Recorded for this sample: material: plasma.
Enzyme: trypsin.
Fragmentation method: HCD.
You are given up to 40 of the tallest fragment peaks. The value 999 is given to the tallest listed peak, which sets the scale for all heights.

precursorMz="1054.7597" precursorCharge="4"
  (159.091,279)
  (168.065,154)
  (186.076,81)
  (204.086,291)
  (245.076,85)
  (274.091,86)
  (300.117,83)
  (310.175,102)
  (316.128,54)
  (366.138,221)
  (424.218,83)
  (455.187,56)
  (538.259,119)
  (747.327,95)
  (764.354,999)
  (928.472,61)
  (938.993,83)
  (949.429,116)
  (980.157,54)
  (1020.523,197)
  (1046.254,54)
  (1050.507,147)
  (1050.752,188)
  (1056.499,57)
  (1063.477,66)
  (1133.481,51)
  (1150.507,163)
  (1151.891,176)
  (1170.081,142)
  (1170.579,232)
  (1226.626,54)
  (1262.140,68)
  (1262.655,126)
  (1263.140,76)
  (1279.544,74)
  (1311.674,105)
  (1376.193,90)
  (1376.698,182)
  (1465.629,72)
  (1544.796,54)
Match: DELTKNQVSLTCLVKGFYPSDIAVEWESNGQPENNYK (0.99)
Modified residues: none
Molecular formula: C186H283N47O63S
Calculated monoisotopic mass: 4215.0107 Da
Bond coverage: 18 of 36
Peak identities:
  764.354 y6
  159.091 Imm-W
  1170.579 b21 2+ iso1
  1020.523 b18 2+
  1050.752 precursor-NH3 4+ iso1
  1376.698 b25 2+ iso1
  1150.507 y10
  1050.507 precursor-NH3 4+
  1170.081 b21 2+
  538.259 y4
  949.429 y8
  1311.674 b24 2+
  310.175 y2
  747.327 y6-NH3
  1376.193 b25 2+
  245.076 b2
  424.218 y3
  938.993 b17 2+
  300.117 PSD internal
  1279.544 y11
  1465.629 y12
  1262.140 b23 2+
  1063.477 y9
  928.472 b8
  455.187 PENN internal
  316.128 EW internal
  1544.796 b14
  1226.626 b22 2+
  1133.481 y10-NH3